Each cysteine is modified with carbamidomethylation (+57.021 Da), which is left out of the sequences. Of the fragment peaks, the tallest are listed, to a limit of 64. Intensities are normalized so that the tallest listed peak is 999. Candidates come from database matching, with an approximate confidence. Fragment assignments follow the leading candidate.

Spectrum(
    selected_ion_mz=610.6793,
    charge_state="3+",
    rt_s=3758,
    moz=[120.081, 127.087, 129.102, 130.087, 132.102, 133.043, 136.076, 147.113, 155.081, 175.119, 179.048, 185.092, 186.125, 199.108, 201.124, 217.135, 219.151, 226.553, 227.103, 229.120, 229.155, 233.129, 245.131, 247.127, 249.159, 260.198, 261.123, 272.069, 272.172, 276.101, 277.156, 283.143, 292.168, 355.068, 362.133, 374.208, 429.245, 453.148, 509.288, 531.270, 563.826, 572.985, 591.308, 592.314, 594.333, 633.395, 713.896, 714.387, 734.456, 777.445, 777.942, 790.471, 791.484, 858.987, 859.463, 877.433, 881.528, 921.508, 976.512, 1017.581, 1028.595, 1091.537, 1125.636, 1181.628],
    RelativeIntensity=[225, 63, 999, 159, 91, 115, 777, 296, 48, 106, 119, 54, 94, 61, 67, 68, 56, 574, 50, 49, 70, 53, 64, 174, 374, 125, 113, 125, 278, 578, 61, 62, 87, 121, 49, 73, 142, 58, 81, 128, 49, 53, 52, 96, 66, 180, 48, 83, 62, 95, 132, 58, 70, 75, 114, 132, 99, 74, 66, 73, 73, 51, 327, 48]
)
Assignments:
imm. F	120.081
y1-H2O	129.102
y1-NH3	130.087
imm. Y	136.076
y1	147.113
a2	249.159
y2	260.198
b2	277.156
int PYI	374.208
y14^3	572.985
y5	633.395
y6	734.456
y13^2	777.445
y13^2+i	777.942
y14^2	858.987
y7	881.528
y8	1028.595
y9	1125.636
Call: IYKDGKPFFTPYIIK (99%)
Mods: none; Molecular formula: C92H136N18O21; Calculated monoisotopic mass: 1829.0127 Da; Intensity explained: 46%; Order not fixed by the main ion series: K3-K6, P11-I13

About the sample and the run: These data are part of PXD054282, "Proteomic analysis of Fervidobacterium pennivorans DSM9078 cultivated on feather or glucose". Organism(s): Fervidobacterium pennivorans DSM 9078. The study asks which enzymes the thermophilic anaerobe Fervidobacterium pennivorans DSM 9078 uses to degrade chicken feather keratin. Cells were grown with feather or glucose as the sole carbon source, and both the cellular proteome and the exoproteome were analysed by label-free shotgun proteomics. Sample details: strain: DSM 9078; genome: CP003260. Peptides were generated by digestion with trypsin. Acquisition was done on Orbitrap Exploris 480.